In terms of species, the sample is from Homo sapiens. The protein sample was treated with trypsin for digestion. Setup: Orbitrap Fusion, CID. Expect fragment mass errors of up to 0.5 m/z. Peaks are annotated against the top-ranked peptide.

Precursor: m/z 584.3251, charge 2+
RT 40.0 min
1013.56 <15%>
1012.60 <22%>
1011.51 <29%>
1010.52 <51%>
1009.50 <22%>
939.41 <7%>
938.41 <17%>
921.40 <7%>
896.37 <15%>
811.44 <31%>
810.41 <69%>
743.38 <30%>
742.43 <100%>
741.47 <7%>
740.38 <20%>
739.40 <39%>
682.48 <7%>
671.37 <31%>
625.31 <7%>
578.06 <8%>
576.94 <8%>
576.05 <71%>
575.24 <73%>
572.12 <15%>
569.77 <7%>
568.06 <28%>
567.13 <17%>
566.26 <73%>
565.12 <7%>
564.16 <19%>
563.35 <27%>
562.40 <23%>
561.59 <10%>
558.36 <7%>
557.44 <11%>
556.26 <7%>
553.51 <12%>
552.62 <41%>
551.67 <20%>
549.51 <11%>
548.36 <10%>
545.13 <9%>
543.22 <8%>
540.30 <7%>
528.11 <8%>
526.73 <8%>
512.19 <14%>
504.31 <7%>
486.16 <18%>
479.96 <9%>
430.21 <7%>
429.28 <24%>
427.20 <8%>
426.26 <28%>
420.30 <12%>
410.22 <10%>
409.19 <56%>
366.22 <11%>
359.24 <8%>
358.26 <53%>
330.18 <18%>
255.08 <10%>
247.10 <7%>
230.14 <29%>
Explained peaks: a1 330.18, b1 358.26, b1 M+1 359.24, y4-NH3 409.19, y4-NH3 M+1 410.22, y4 426.26, y4 M+1 427.20, b2 429.28, b2 M+1 430.21, b3 486.16, b4 543.22, prec-H2O²⁺ 575.24, y7 625.31, b6 671.37, y8 682.48, y9 739.40, y9 M+1 740.38, b7 742.43, b7 M+1 743.38, y10 810.41, y10 M+1 811.44, b9 896.37
Peptide call: (tmt)-QAGGGAAPGPR
Assignment confidence: confident, 99%
Alternative assignments: none
PTMs: a TMT 6/10/11-plex tag on the N-terminus
Calculated mass: 1166.6359 Da
Error: -0.2 ppm
Bonds covered: 7 of 10
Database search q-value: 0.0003
Protein: E3 ubiquitin-protein ligase MIB2 (MIB2, Q96AX9)
Precursor neutral mass: 1166.636 Da